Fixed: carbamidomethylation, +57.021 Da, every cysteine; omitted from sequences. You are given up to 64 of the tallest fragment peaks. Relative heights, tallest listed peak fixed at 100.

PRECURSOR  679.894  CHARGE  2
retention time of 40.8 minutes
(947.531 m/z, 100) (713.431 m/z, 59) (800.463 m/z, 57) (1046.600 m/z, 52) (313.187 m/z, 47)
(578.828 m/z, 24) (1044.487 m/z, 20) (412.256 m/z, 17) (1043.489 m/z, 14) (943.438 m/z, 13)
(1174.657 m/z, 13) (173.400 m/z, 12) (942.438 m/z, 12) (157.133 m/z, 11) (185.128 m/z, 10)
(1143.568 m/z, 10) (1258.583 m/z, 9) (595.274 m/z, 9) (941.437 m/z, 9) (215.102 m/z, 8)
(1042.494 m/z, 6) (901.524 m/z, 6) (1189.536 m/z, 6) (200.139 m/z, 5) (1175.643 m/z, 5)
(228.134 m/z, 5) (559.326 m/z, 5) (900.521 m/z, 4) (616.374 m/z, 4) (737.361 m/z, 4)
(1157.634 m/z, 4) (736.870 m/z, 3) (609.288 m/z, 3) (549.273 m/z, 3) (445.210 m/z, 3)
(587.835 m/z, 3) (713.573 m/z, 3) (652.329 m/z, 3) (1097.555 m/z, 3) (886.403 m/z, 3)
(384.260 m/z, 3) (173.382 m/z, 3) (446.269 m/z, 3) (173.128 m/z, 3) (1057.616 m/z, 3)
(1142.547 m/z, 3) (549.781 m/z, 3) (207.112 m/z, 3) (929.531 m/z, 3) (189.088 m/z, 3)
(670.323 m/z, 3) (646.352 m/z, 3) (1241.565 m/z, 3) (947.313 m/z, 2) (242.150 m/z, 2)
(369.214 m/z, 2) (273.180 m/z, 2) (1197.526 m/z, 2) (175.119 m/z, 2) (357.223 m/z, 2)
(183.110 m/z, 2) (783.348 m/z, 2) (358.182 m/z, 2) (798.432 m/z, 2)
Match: AIQVFSPGLSALR
Probability correct: 99%
Alternatives: none
Modified residues: none
Bond coverage: 8 of 12
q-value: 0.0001
From protein: RNA polymerase-associated protein RapA (rapA, A0A0D8FVN3)
Location: 740-752
Protein's organism: Ferrimicrobium acidiphilum
Observed mass: 1357.773 Da
Order not fixed by the main ion series: A1-I2, G8-L9, S10-L12
Labelled peaks: a2 157.13 | y1 175.12 | b2 185.13 | int. QV-CO 200.14 | int. QV 228.13 | int. IQ 242.15 | b3 313.19 | y7(2+) 357.22 | a4 384.26 | b4 412.26 | y4 446.27 | b5 559.33 | y11-H2O(2+) 578.83 | y11(2+) 587.84 | y6 616.37 | b6 646.35 | y7 713.43 | y8 800.46 | y9 947.53 | y10 1046.60 | y11-NH3 1157.63 | y11 1174.66

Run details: Source species: Ferrimicrobium acidiphilum DSM 19497. The sample: run type: fraction series; strain: DSM 19497; material: cells; fraction: basic reverse phase fraction 02. The digestion used trypsin. Acquisition details: instrument Orbitrap Fusion, fragmentation HCD.